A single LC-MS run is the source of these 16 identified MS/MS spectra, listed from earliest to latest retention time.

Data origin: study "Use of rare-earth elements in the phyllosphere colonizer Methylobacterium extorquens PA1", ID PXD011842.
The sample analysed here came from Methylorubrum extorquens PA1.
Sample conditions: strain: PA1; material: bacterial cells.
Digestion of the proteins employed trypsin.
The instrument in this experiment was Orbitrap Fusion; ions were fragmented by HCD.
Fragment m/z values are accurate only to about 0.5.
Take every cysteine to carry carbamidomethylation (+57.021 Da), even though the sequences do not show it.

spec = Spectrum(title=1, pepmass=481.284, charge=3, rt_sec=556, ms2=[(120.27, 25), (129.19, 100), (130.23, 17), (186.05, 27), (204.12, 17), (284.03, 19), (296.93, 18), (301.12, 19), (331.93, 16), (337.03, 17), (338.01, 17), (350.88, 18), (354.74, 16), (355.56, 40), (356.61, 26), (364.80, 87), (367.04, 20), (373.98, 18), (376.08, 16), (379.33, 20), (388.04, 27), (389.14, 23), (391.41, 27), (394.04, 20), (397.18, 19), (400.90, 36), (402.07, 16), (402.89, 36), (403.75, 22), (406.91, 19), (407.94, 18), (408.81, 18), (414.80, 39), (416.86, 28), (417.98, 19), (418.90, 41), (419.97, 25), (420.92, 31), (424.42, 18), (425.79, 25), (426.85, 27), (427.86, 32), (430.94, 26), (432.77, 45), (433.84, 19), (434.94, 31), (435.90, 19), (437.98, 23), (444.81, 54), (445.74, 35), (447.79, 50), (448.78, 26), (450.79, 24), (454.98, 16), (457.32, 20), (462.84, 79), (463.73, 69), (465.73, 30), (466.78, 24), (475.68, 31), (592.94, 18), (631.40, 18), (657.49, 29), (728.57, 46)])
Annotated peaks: 204.12 y2+ +GK, 631.40 y6+, 728.57 y7+ +P, 364.80 y7++, 457.32 y9++ +GK, 592.94 y12++ +TGI, 657.49 y13++ +E, 129.19 y1-H2O+, 475.68 parent-H2O+++
Potential peptides:
1. KETGIGKPADLKGK (98%)

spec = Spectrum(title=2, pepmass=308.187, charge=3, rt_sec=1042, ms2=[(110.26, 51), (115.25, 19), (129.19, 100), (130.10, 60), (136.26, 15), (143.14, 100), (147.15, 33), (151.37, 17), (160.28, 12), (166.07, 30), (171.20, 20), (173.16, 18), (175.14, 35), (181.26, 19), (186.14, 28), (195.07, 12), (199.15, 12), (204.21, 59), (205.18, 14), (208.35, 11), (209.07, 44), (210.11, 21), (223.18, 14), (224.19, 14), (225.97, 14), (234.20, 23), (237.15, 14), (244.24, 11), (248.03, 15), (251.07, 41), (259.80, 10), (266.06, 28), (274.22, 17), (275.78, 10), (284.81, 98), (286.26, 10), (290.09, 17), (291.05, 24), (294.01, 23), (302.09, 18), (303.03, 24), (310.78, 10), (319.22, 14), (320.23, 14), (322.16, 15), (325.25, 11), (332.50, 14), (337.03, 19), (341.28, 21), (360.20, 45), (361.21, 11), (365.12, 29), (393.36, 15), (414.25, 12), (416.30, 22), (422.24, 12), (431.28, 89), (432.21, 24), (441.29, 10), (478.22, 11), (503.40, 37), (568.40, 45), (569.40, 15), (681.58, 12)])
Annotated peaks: 147.15 y1+ +K, 204.21 y2+ +G, 431.28 y5+ +AGV, 568.40 y6+ +H, 341.28 y7++ +I, 129.19 b2+ +AG, 310.78 b7++, 224.19 b3-H2O+, 284.81 y6++ or y9+++, 360.20 y4+ or b8++, 110.26 imm(H), 432.21 y5+ 13C, 569.40 y6+ 13C
Potential peptides:
1. AGIIHAGVGK (99%)

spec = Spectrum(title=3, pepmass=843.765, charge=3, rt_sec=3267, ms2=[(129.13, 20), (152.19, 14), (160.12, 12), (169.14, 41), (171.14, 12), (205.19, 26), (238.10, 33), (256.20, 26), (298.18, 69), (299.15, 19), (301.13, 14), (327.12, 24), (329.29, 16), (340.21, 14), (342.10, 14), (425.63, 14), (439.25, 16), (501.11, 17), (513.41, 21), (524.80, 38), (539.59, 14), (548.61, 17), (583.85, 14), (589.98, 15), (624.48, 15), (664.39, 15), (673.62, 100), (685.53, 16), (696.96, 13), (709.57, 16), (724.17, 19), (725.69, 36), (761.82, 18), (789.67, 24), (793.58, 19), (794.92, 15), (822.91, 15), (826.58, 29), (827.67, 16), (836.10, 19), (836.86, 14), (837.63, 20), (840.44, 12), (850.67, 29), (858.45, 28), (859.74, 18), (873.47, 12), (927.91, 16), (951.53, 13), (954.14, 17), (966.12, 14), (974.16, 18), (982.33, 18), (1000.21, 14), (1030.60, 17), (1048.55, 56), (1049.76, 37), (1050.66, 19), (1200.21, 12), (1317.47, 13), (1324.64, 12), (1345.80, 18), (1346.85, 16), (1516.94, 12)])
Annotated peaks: 793.58 y7+, 850.67 y8+ +G, 951.53 y9+ +T, 1048.55 y10+ +P, 524.80 y10++, 1345.80 y13+ +PAE, 673.62 y13++, 1000.21 y21++, 858.45 b10+, 129.13 y1-H2O+, 1030.60 y10-H2O+, 329.29 b4-H2O+, 548.61 b13-H2O++, 583.85 b14-H2O++, 966.12 b22-H2O++, 205.19 a2+, 840.44 b19++ or b10-H2O+, 1346.85 y13+ 13C
Potential peptides:
1. MTGGLAAGQAPASAPAEPTGPDAIHIK (90%)

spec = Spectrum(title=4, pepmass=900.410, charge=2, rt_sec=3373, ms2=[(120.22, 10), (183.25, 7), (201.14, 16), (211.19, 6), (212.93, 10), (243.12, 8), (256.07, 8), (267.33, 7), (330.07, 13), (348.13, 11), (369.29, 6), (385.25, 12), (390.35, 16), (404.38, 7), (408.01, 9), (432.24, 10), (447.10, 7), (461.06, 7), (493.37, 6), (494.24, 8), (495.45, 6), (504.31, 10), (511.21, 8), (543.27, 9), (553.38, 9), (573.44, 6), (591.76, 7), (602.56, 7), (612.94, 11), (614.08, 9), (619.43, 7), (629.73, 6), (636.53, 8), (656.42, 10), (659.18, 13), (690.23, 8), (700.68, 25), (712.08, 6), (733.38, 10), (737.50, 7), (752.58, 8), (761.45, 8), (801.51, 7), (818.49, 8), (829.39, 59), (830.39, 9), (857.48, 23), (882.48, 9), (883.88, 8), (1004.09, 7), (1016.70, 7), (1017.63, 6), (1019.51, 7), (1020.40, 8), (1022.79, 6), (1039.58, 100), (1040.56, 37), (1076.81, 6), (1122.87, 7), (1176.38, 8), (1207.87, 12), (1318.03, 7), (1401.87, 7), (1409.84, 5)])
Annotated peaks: 504.31 y4+, 619.43 y5+ +D, 829.39 y7+ +PL, 1039.58 y9+ +PL, 612.94 y11++ +GQ, 201.14 b2+ +AE, 330.07 b3+ +E, 461.06 b4+ +M, 761.45 b7+ +DGQ, 183.25 b2-H2O+, 733.38 a7+, 830.39 y7+ 13C, 1040.56 y9+ 13C
Potential peptides:
1. AEEMDGQPLPLDEEAR (99%)

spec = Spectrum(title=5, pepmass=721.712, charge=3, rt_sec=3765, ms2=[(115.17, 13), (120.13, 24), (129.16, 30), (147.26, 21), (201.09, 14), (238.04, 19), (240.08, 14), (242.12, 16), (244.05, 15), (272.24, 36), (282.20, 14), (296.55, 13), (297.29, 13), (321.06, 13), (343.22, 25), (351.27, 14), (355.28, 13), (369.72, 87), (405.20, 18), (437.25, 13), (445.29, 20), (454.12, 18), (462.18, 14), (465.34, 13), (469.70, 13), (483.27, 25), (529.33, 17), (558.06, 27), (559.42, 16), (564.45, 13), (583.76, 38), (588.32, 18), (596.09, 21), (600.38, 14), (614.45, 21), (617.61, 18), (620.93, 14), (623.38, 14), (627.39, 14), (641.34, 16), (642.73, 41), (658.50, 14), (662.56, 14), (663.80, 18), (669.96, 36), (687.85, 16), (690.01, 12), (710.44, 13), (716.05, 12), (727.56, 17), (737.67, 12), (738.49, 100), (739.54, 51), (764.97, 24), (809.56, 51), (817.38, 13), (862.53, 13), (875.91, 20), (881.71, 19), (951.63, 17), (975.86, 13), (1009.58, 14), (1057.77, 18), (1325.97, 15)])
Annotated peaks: 641.34 y6+, 738.49 y7+ +P, 369.72 y7++, 809.56 y8+ +A, 1009.58 y10+ +EA, 642.73 b13++, 623.38 y6-H2O+, 862.53 y9-H2O+, 272.24 y2+ or b3+, 343.22 b4+ or y3+, 614.45 b7+ or y12++, 716.05 parent-H2O+++, 120.13 imm(F), 739.54 y7+ 13C
Potential peptides:
1. SAIAEAAPQPAFEAAPQAVAPR (90%)

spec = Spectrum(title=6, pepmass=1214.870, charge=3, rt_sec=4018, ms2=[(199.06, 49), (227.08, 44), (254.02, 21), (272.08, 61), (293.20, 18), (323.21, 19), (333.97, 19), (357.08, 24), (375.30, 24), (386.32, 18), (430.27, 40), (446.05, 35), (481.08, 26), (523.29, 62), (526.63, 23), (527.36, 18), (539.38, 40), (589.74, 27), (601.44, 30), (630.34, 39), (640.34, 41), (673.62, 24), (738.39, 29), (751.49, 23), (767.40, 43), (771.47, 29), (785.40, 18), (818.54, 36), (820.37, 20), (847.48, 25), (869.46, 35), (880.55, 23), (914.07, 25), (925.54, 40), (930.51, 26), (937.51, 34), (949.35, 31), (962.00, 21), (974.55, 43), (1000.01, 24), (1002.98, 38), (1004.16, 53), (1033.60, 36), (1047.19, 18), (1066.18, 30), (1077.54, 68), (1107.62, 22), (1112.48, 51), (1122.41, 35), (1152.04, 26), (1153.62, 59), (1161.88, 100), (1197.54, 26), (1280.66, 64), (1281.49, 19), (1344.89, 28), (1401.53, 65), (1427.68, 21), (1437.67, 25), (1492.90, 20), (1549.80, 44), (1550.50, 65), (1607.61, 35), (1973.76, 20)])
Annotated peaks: 523.29 y4+, 1077.54 y10+, 539.38 y10++, 589.74 y11++ +T, 640.34 y12++ +T, 962.00 y18++, 767.40 y21+++ +TFE, 1344.89 y25++, 1401.53 y26++ +I, 1549.80 y29++ +PEA, 1033.60 y29+++, 1607.61 y30++ +D, 272.08 b3+ +GLT, 430.27 b5+ +GT, 771.47 b8+ +DPE, 386.32 b8++, 527.36 b6-H2O+, 937.51 b10-H2O+, 880.55 b18-H2O++, 1427.68 y27-H2O++ or b15-NH3+
Potential peptides:
1. GLTGTDPEAIEGDSTFEGDVENETTPEGGVDPNHR (90%)

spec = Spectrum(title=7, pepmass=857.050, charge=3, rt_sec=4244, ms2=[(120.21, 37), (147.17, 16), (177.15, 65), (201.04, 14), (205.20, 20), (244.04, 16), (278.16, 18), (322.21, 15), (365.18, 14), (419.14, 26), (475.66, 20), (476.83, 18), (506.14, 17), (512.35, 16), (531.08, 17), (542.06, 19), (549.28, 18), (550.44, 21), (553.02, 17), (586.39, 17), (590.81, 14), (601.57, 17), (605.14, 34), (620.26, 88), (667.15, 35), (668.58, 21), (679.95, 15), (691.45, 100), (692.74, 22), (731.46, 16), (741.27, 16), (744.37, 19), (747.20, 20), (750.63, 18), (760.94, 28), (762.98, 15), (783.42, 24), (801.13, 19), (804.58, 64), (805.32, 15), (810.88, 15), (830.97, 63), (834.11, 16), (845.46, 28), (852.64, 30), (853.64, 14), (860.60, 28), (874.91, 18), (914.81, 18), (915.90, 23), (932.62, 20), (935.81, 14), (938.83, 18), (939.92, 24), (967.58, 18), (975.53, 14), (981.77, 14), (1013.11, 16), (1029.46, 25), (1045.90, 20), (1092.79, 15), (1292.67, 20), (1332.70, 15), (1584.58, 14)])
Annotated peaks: 147.17 y1+ +K, 620.26 y5+, 691.45 y6+ +A, 804.58 y7+ +L, 932.62 y8+ +Q, 205.20 b2+ +GF, 1292.67 b11+, 939.92 b16++, 975.53 b17++ +A, 177.15 a2+, 278.16 a3+, 549.28 b5+ or y4+, 120.21 imm(F)
Potential peptides:
1. GFTQDDAHIFCTEDQLAAECLK (90%)

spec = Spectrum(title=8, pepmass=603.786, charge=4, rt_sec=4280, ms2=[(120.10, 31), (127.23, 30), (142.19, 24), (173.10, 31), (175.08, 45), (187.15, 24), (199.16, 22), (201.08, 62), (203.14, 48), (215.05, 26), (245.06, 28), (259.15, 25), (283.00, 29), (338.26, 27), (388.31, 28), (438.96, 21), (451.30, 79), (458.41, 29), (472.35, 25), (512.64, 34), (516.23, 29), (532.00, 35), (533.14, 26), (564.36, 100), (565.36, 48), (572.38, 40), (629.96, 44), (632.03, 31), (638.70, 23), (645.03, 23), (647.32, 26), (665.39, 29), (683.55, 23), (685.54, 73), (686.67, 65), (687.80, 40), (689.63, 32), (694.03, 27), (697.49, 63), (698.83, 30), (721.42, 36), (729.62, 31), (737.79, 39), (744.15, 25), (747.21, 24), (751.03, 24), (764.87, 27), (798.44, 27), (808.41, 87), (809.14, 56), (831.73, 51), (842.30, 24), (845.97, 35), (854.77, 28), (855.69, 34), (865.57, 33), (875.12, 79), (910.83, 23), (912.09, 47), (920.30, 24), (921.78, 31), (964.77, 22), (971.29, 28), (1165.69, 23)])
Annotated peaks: 175.08 y1+ +R, 632.03 y12++, 697.49 y13++ +M, 747.21 y14++ +V, 854.77 y16++ +NT, 201.08 b2+ +IS, 920.30 b8+, 215.05 y2-NH3+, 173.10 a2+, 532.00 y15+++ or y5+
Potential peptides:
1. ISDEEMNTVMTAMKADLDKGGR (90%)

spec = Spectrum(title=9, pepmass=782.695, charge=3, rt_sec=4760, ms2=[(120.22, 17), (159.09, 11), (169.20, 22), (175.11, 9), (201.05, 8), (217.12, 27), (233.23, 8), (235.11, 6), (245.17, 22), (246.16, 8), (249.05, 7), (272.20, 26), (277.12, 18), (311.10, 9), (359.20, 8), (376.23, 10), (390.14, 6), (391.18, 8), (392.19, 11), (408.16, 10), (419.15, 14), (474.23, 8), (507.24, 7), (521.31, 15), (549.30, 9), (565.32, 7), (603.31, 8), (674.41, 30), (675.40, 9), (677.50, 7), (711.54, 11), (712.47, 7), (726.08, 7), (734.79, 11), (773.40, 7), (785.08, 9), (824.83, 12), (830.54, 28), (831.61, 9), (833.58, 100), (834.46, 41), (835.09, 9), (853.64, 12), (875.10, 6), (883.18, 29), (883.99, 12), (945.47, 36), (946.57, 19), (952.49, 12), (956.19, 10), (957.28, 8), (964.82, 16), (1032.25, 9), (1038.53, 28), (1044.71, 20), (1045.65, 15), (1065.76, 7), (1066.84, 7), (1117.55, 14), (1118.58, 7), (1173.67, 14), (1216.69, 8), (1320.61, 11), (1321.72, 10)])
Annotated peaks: 175.11 y1+ +R, 711.54 y5+, 1117.55 y8+ +CMD, 1216.69 y9+ +V, 677.50 y10++ +H, 734.79 y11++ +N, 785.08 y12++ +T, 833.58 y13++ +P, 883.18 y14++ +V, 159.09 b2+ +TG, 272.20 b3+ +L, 391.18 a4+, 419.15 y3+ or b4+, 964.82 y15++ or b16++, 120.22 imm(F), 1118.58 y8+ 13C
Potential peptides:
1. TGLFYVPTNHVCMDYEPFR (99%)

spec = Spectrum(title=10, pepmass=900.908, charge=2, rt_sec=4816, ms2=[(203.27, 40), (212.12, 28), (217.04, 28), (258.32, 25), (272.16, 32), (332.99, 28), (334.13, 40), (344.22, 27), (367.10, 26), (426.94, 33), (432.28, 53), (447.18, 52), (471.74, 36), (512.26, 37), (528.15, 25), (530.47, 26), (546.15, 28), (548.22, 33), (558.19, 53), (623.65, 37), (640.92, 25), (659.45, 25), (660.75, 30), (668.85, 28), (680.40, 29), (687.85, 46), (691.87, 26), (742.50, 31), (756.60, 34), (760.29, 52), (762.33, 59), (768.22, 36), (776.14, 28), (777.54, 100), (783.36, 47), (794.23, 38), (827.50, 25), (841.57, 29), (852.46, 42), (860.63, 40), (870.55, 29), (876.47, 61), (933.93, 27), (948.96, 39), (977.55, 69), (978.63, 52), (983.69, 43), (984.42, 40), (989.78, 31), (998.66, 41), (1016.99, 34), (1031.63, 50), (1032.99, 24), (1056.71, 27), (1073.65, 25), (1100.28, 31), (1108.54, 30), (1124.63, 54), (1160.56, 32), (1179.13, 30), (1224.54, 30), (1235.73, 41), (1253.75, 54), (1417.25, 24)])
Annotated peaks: 432.28 y3+ +AWR, 777.54 y6+ +TED, 876.47 y7+ +V, 977.55 y8+ +T, 1124.63 y9+ +F, 1253.75 y10+ +E, 447.18 b4+, 548.22 b5+ +T, 344.22 y2-NH3+, 668.85 y11-H2O++, 659.45 b6-H2O+ or y5-NH3+, 978.63 y8+ 13C
Potential peptides:
1. LSMDTEFTVTEDAWR (99%)

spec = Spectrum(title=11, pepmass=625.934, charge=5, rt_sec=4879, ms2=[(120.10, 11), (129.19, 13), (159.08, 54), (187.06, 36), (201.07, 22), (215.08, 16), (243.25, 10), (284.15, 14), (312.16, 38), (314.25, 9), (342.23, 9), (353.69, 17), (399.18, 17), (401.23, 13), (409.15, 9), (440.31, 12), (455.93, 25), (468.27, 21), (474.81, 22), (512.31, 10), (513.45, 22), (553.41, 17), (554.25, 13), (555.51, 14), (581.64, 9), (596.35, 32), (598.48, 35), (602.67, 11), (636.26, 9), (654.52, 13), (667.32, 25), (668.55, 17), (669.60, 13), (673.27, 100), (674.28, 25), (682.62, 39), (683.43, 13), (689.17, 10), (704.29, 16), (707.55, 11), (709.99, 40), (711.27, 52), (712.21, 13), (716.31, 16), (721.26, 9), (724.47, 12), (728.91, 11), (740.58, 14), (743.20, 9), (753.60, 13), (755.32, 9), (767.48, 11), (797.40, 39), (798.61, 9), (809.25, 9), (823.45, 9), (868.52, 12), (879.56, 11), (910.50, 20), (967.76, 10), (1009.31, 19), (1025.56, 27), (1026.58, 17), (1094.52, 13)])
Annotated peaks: 312.16 y2+ +HR, 440.31 y3+ +K, 553.41 y4+ +L, 682.62 y5+ +E, 797.40 y6+ +D, 910.50 y7+ +I, 455.93 y7++, 1025.56 y8+ +D, 513.45 y8++, 598.48 y10++ +GI, 673.27 y17+++, 215.08 b2+ +TL, 401.23 b3+ +W, 868.52 b8+, 187.06 a2+, 159.08 imm(W), 683.43 y5+ 13C, 1026.58 y8+ 13C
Potential peptides:
1. TLWPGLAEIQPNRLDPEGIDIDELKHR (99%)

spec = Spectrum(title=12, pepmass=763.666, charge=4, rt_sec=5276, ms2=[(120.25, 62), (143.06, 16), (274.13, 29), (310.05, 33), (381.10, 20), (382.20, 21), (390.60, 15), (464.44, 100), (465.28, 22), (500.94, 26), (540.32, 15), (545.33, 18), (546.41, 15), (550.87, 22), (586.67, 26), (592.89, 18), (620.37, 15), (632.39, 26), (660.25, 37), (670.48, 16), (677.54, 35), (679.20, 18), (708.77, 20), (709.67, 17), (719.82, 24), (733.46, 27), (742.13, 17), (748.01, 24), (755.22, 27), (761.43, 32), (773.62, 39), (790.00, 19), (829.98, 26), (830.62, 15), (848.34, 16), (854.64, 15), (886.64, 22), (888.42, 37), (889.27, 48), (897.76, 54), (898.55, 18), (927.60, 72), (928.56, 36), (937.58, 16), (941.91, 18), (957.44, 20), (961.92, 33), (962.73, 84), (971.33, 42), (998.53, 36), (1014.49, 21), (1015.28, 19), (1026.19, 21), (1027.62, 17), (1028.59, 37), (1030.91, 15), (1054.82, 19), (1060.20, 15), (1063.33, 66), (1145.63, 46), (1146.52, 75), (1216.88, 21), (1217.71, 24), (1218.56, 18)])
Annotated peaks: 274.13 y2+ +VR, 545.33 y5+ +AAE, 660.25 y6+ +D, 773.62 y7+ +I, 830.62 y8+ +G, 927.60 y9+ +P, 464.44 y9++, 998.53 y10+ +A, 761.43 b14++, 790.00 b15++ +G, 897.76 b17++ +QS, 971.33 b18++ +F, 1027.62 b19++ +I, 1063.33 b20++ +A, 120.25 imm(F), 928.56 y9+ 13C
Potential peptides:
1. VRDGQLTFILAHGIGQSFIAPGIDAAEVR (90%)

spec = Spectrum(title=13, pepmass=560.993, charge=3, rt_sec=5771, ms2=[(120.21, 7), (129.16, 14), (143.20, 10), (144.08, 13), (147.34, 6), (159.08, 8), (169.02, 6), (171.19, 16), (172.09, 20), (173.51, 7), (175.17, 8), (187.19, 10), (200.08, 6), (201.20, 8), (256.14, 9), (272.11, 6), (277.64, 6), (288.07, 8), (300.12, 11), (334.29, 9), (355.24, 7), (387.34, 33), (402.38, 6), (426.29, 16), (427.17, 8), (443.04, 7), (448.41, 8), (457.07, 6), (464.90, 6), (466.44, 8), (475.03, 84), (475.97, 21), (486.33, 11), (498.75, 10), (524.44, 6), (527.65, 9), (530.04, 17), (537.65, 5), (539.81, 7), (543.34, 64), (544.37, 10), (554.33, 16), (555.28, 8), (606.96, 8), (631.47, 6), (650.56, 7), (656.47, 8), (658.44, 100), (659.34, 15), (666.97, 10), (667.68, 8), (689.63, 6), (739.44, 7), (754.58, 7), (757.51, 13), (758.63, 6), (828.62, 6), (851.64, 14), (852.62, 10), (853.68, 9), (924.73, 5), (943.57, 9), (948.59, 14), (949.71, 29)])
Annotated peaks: 175.17 y1+ +R, 288.07 y2+ +L, 387.34 y3+ +V, 486.33 y4+ +V, 543.34 y5+ +G, 658.44 y6+ +D, 757.51 y7+ +V, 828.62 y8+ +A, 943.57 y9+ +D, 171.19 b2+ +VA, 355.24 b4+ +LA, 426.29 b5+ +A, 554.33 b6+ +Q, 739.44 y7-H2O+, 498.75 y10-H2O++, 256.14 a3+, 544.37 y5+ 13C, 555.28 b6+ 13C, 659.34 y6+ 13C, 758.63 y7+ 13C
Potential peptides:
1. VALAAQLADAVDGVVLR (99%)

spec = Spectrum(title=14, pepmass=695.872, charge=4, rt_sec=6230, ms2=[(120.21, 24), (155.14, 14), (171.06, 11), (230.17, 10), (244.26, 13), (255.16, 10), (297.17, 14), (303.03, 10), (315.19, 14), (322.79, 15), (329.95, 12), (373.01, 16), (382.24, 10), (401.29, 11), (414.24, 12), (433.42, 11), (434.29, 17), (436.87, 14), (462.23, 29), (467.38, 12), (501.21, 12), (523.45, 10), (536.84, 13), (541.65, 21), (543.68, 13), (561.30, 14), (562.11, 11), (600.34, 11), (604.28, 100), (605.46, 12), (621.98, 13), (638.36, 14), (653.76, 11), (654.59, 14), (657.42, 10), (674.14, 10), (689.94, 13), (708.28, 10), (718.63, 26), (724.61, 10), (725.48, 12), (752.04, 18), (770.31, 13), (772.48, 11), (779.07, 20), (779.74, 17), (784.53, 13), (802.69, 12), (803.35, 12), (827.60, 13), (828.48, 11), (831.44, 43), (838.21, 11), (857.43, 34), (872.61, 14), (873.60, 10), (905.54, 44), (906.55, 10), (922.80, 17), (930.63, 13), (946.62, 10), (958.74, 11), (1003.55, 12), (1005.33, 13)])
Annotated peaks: 434.29 y4+, 946.62 y8+, 1003.55 y9+ +G, 779.07 y14++, 857.43 y16++ +GV, 905.54 y17++ +P, 654.59 b7+, 872.61 b9+ +FA, 523.45 b6-H2O+, 604.28 y17+++ or b13-H2O++, 120.21 imm(F), 873.60 b9+ 13C
Potential peptides:
1. SPLATALFAVPGVSGVYFGHDFISVTK (90%)

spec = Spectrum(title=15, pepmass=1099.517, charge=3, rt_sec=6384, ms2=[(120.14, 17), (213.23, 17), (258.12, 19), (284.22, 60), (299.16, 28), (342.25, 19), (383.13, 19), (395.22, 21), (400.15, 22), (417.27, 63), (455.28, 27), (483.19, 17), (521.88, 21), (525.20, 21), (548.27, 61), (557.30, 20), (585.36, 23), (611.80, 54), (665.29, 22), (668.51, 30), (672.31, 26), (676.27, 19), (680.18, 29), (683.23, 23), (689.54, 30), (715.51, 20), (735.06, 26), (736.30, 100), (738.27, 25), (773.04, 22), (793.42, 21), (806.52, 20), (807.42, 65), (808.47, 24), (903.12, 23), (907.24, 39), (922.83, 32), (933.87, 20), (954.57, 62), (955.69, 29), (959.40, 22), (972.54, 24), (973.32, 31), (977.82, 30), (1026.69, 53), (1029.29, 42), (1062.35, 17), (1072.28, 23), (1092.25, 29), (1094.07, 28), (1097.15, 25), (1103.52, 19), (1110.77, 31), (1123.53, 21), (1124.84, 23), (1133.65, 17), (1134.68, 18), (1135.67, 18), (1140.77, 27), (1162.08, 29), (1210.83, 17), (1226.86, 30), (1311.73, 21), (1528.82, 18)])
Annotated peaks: 417.27 y3+ +NQR, 548.27 y4+ +M, 736.30 y6+ +GM, 807.42 y7+ +A, 954.57 y8+ +F, 1140.77 y10+ +DA, 972.54 y18++, 1029.29 y19++ +I, 284.22 b3+ +GLI, 383.13 b4+ +V, 1026.69 b11+, 1123.53 y10-NH3+, 120.14 imm(F), 808.47 y7+ 13C, 955.69 y8+ 13C
Potential peptides:
1. GLIVQSGNDAAITIAENMAGTEDAFAGMMNQR (90%)

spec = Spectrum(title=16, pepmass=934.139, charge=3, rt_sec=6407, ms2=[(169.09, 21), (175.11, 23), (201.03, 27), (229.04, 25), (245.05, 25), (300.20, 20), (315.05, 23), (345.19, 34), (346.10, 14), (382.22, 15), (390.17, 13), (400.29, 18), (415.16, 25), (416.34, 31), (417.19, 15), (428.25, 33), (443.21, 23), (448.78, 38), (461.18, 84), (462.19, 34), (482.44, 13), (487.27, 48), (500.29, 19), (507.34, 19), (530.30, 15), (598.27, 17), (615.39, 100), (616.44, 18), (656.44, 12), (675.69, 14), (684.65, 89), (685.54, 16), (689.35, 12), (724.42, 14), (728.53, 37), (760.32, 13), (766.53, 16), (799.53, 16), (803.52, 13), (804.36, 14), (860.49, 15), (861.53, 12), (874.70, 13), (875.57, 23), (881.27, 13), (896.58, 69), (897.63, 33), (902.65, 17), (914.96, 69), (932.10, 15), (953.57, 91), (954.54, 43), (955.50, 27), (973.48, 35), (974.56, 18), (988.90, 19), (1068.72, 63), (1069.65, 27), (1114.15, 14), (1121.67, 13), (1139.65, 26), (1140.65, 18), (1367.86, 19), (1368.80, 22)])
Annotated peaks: 175.11 y1+ +R, 345.19 y3+ +GL, 416.34 y4+ +A, 487.27 y5+ +A, 615.39 y6+ +Q, 728.53 y7+ +I, 799.53 y8+ +A, 896.58 y9+ +P, 448.78 y9++, 953.57 y10+ +G, 1068.72 y11+ +D, 1139.65 y12+ +A, 1367.86 y14+ +PM, 684.65 y14++, 315.05 b4+, 428.25 b5+ +I, 656.44 b7+ +VE, 803.52 b8+ +F, 860.49 b9+ +G, 973.48 b10+ +L, 1121.67 y12-H2O+, 400.29 a5+ or y8++, 616.44 y6+ 13C, 897.63 y9+ 13C, 954.54 y10+ 13C, 974.56 b10+ 13C, 1069.65 y11+ 13C, 1140.65 y12+ 13C
Potential peptides:
1. AGADIVEFGLPFTDPMADGPAIQAAGLR (99%)